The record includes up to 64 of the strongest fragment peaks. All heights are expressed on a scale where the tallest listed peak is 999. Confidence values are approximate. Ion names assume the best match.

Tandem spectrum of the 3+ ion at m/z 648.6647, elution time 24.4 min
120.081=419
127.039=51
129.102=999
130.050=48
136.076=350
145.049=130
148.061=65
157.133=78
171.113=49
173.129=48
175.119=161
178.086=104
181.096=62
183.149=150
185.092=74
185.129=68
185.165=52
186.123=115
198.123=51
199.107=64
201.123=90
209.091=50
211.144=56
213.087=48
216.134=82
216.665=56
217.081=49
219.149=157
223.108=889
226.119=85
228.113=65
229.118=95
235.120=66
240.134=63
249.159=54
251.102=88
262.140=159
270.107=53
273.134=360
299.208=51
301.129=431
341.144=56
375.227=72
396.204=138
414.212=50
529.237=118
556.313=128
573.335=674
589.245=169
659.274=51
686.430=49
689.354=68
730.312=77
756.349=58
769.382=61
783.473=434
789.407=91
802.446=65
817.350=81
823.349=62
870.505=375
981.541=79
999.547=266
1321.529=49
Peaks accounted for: y1+ = 175.119, y5+ = 573.335, y6+ = 686.430, y7+ = 783.473, y8+ = 870.505, y9+ = 999.547, b2+ = 301.129, b3+ = 414.212, b4+ = 529.237, b6+ = 730.312, b7+ = 817.350, y5-NH3+ = 556.313, y9-H2O+ = 981.541, b3-H2O+ = 396.204, a2+ = 273.134, Y immonium = 136.076
Rank 1: HYLDSNSKESPIPTSLR
Chance of being right: 0.99
Chemical formula: C84H134N24O29
Mass error: -1.3 ppm
Cleavages seen: 11 of 16
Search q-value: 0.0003
Measured neutral mass: 1942.972 Da
Order not fixed by the main ion series: H1-Y2, S5-N6, P13-L16

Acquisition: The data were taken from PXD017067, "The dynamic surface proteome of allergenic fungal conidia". Sample details: organism: Alternaria alternata; material: resting conidia. Protease: trypsin. Instrument: Q Exactive.